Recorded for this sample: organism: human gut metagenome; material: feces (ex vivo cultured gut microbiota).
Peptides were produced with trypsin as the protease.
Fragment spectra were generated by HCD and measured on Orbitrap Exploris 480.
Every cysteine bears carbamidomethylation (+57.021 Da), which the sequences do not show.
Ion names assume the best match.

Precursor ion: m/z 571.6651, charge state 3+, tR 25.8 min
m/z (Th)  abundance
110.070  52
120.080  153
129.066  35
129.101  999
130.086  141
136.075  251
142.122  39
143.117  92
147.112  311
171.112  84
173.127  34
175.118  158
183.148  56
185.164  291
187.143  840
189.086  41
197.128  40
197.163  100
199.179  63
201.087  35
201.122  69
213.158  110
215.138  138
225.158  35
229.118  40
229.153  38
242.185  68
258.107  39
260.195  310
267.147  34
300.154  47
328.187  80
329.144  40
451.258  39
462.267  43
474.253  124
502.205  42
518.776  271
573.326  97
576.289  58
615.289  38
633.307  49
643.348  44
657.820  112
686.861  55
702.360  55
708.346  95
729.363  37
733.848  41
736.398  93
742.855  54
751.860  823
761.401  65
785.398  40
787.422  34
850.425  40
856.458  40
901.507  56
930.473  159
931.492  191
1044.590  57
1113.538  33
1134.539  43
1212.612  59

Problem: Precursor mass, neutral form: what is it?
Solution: The expression (m/z − 1.00728) × 3 evaluates to 1711.973 Da.

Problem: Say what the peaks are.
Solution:
y1 +K: 147.112
y2 +I: 260.195
y5 +EED: 633.307
y6 +K: 761.401
y8 +GI: 931.492
y9 +L: 1044.590
y12^2 +AEQ: 686.861
y13^2 +V: 736.398
b2 +KI: 242.185
y1-H2O: 129.101
y1-NH3: 130.086
y5-H2O: 615.289
b2-NH3: 225.158

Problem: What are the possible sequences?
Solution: KIVAEQLGIKEEDIK (secure)
Probable co-eluting peptide: LVDIVEPTEK [z=2] - b2 213.158, b3 328.187, y4 474.253, y6 702.360, y8 930.473